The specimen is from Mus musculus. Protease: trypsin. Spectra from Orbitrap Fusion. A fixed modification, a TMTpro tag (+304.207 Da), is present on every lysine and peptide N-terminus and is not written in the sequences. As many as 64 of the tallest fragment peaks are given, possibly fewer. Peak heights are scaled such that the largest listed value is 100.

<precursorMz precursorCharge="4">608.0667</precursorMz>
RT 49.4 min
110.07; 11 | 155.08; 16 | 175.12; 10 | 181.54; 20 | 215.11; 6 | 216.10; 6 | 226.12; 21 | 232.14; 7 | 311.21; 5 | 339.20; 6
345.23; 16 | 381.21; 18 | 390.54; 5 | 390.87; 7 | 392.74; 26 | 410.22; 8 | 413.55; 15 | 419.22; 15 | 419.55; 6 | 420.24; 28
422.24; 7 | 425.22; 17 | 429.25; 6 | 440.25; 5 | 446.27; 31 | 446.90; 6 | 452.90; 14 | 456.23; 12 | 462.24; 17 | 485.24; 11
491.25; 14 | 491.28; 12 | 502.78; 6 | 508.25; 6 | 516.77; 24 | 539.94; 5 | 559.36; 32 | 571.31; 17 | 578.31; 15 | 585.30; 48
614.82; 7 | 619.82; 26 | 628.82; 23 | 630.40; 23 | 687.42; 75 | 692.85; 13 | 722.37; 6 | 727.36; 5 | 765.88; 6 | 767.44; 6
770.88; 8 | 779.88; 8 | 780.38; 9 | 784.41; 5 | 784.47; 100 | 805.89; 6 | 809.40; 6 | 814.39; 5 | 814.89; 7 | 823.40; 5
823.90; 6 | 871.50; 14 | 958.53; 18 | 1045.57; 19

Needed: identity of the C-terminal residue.
R, that is, arginine.

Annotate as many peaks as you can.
[(175.12, "y1 +R"), (232.14, "y2 +G"), (345.23, "y3 +L"), (446.27, "y4 +T"), (559.36, "y5 +L"), (630.40, "y6 +A"), (687.42, "y7 +G"), (784.47, "y8 +P"), (392.74, "y8++"), (871.50, "y9 +S"), (958.53, "y10 +S"), (1045.57, "y11 +S"), (420.24, "b1 +D"), (491.28, "b2 +A"), (578.31, "b3 +S"), (516.77, "b8++"), (585.30, "b9++ +H"), (390.54, "b9+++"), (628.82, "b10++ +S"), (419.55, "b10+++"), (692.85, "b11++ +Q"), (462.24, "b11+++"), (491.25, "b12+++ +S"), (779.88, "b13++ +S"), (823.40, "b14++ +S"), (215.11, "y2-NH3"), (429.25, "y4-NH3"), (767.44, "y8-NH3"), (619.82, "b10-H2O++"), (727.36, "b12-H2O++"), (770.88, "b13-H2O++"), (814.39, "b14-H2O++"), (814.89, "b14-NH3++"), (155.08, "internal PG"), (216.10, "internal SQ"), (226.12, "internal PGA"), (339.20, "internal PGAL"), (440.25, "internal PGALT"), (110.07, "immonium H"), (780.38, "b13++ isotope"), (823.90, "b14++ isotope")]

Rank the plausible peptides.
DASPGRGSHSQSSSPGALTLGR [firm]

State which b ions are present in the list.
b1, b2, b3, b8, b9, b10, b11, b12, b13 and b14.